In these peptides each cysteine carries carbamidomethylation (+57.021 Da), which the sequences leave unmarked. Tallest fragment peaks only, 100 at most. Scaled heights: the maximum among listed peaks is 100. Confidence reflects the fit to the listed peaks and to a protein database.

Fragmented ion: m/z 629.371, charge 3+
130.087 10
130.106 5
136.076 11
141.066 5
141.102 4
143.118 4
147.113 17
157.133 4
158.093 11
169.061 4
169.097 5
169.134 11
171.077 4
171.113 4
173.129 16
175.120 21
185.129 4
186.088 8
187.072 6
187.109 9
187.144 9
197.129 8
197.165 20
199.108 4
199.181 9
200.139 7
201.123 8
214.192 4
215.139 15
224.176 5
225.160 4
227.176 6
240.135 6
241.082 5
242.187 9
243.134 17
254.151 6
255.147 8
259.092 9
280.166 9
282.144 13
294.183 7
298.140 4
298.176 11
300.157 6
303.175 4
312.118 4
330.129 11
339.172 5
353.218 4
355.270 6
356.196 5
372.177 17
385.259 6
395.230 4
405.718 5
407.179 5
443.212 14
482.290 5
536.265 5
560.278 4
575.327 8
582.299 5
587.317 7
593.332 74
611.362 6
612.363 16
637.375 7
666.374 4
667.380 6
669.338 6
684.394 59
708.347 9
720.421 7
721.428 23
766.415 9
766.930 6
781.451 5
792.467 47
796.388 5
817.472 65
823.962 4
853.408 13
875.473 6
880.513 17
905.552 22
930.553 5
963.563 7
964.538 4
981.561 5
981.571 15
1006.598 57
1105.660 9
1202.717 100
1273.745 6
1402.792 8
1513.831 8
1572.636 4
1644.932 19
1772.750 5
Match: KIIEEAPVTIAKPTTFK
Reliability: 0.99
Backbone bonds with an ion: 14 of 16 | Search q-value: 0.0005 | Residues the ladder does not order: K1-I2, P13-T14
Ion assignments: 130.087: y1-NH3+ | 141.102: internal-AP-CO | 147.113: y1+ | 157.133: internal-IA-CO | 169.097: internal-AP | 169.134: b3-H2O++ | 171.113: internal-PT-CO | 173.129: internal-VT-CO | 185.129: internal-IA | 187.144: internal-TI-CO | 197.129: internal-PV | 199.108: internal-PT | 199.181: internal-II-CO | 200.139: internal-AK | 201.123: internal-VT | 214.192: a2+ | 215.139: internal-TI | 224.176: b2-H2O+ | 225.160: b2-NH3+ | 227.176: internal-II | 241.082: internal-EE-H2O | 242.187: b2+ | 243.134: internal-IE | 259.092: internal-EE | 282.144: internal-PTT-H2O | 294.183: y2+ | 298.140: internal-EAP | 298.176: b5-H2O++ | 300.157: internal-PTT | 312.118: internal-EEA-H2O | 330.129: internal-EEA | 355.270: b3+ | 372.177: internal-IEE | 395.230: y3+ | 443.212: internal-IEEA | 575.327: y5-H2O+ | 593.332: y5+ | 637.375: y12++ | 666.374: b6-H2O+ | 684.394: b6+ | 721.428: y6+ | 766.415: y14++ | 781.451: b7+ | 792.467: y7+ | 880.513: b8+ | 905.552: y8+ | 963.563: b9-H2O+ | 964.538: b9-NH3+ | 981.561: b9+ | 1006.598: y9+ | 1105.660: y10+ | 1202.717: y11+ | 1273.745: y12+ | 1402.792: y13+ | 1513.831: y14-H2O+ | 1644.932: y15+

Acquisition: Biological source: Sordaria macrospora. Recorded for this sample: material: mycelium; medium: Sordaria Westergaard's medium with 50 nM biotin and 40 mg/L arginine; time: 4 days growth; treatment: biotin boost 10 µM, 30 min; extract: biotin affinity purification (Strep-Tactin). Proteolytic enzyme: trypsin. These spectra were measured on Q Exactive HF. Fragment peaks have been charge-reduced to 1+ wherever their charge could be determined.